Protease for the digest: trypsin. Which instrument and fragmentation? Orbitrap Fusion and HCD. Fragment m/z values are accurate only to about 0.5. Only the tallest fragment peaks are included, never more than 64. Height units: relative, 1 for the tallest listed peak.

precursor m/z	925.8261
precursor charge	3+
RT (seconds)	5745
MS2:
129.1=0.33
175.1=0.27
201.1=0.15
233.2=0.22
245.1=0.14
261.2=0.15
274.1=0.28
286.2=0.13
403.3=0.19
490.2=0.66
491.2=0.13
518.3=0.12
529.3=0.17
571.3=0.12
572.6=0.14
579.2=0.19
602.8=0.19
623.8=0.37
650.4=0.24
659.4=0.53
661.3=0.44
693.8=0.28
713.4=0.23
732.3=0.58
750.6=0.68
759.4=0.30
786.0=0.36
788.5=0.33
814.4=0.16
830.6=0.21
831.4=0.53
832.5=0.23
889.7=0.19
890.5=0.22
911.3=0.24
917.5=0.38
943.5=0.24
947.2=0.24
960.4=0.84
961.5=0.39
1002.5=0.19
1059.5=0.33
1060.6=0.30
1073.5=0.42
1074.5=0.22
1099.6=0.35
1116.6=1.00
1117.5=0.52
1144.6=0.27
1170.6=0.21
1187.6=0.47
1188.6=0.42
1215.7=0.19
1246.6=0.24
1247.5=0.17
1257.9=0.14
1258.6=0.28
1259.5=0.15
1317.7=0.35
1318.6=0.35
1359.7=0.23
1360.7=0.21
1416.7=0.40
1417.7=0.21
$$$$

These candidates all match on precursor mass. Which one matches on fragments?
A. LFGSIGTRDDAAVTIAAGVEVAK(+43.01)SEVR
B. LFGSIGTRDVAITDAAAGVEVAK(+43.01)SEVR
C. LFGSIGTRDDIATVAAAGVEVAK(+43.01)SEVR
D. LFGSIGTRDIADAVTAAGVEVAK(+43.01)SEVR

The answer is D. Matching b and y ions: 22 for A, 21 for B, 22 for C and 26 for D.

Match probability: 90%
Assigned peaks: 175.1 y1; 233.2 a2; 261.2 b2; 274.1 y2; 403.3 y3; 490.2 y4; 491.2 y4 M+1; 518.3 b5; 572.6 y17(3+); 623.8 b12(2+); 650.4 b13-18(2+); 659.4 b13(2+); 661.3 y5; 732.3 y6; 759.4 b15(2+); 830.6 b17(2+); 831.4 y7; 943.5 y8-17; 960.4 y8; 961.5 y8 M+1; 1059.5 y9; 1099.6 y10-17; 1116.6 y10; 1117.5 y10 M+1; 1170.6 y11-17; 1187.6 y11; 1188.6 y11 M+1; 1246.6 b12; 1247.5 b12 M+1; 1258.6 y12; 1259.5 y12 M+1; 1317.7 b13; 1318.6 b13 M+1; 1359.7 y13; 1360.7 y13 M+1; 1416.7 b14; 1417.7 b14 M+1